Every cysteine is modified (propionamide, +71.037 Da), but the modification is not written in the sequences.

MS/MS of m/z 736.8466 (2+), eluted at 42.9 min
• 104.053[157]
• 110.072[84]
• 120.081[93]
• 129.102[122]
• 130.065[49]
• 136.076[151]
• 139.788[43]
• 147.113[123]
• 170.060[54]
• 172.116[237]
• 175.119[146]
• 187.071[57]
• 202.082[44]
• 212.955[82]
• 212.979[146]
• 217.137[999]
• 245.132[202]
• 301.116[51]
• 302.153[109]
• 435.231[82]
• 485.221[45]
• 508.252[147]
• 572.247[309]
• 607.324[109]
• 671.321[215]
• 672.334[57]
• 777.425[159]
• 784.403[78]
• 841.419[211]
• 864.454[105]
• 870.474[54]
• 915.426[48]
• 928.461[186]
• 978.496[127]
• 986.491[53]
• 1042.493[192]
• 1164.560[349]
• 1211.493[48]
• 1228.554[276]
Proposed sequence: MIGENSGLVSYM[Oxidation]R
Posterior probability: 0.99
Monoisotopic mass: 1471.6799 Da
Error: -0.9 ppm
Bond coverage: 10 of 12
Stretches of unproven order: M1-I2, Y11-M12
Peak assignments:
104.05,imm. M
136.08,imm. Y
175.12,y1
187.07,internal GE
202.08,internal NS
217.14,a2
245.13,b2
301.12,internal GEN
302.15,b3
485.22,y3
508.25,y4-CH4SO
572.25,y4
607.32,y5-CH4SO
671.32,y5
777.43,y7-CH4SO
784.40,y6
841.42,y7
864.45,y8-CH4SO
928.46,y8
978.50,y9-CH4SO
1042.49,y9
1164.56,y11-CH4SO
1228.55,y11

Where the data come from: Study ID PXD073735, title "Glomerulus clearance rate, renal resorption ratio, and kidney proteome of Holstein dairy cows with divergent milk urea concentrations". The biological material was derived from Bos taurus. Sample conditions: strain: German Holstein; material: kidney cortex and medulla; medium: total mixed ration, 15% crude protein. Proteolytic enzyme: trypsin. Mass spectrometer used: Q Exactive HF.